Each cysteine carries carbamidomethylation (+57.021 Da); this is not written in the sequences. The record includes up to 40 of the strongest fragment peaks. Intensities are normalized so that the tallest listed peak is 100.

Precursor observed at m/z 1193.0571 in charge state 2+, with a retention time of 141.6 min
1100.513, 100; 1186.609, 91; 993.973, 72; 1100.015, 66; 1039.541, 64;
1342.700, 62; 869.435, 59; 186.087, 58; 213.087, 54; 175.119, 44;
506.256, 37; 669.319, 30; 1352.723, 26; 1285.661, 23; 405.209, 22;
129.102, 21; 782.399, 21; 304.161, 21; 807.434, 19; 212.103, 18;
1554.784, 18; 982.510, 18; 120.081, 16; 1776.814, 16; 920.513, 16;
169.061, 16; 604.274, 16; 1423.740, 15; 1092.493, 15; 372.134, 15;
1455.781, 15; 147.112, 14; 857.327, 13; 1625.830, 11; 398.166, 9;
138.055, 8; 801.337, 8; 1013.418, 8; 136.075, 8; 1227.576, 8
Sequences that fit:
#1 ANPDPNCCLGVFGLSLYTTER picked at isotope +1 (90%)
Molecular formula: C102H158N28O34S2; Intensity explained: 78%; Cleavages seen: 14 of 20; Protein: Transformer-2 protein homolog beta (TRA2B, P62995); Residues: 112-132
Fragment matches: 1100.513 [y19 2+ isotope] | 1186.609 [y10] | 993.973 [y17 2+] | 1100.015 [y19 2+] | 1039.541 [y9] | 1342.700 [y12] | 869.435 [y7] | 186.087 [b2] | 213.087 [int. PD] | 175.119 [y1] | 506.256 [y4] | 669.319 [y5] | 405.209 [y3] | 782.399 [y6] | 304.161 [y2] | 212.103 [int. NP] | 982.510 [y8] | 120.081 [immonium F] | 169.061 [b2-NH3] | 372.134 [int. PNC] | 1455.781 [y13] | 398.166 [b4] | 136.075 [immonium Y]

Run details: The sample was obtained from Homo sapiens. Sample conditions: method: strong cation exchange fractionation; extract: strong cation exchange peptide fraction; fraction: SCX fraction 4. The proteins underwent trypsin digestion. The fragmentation method was HCD.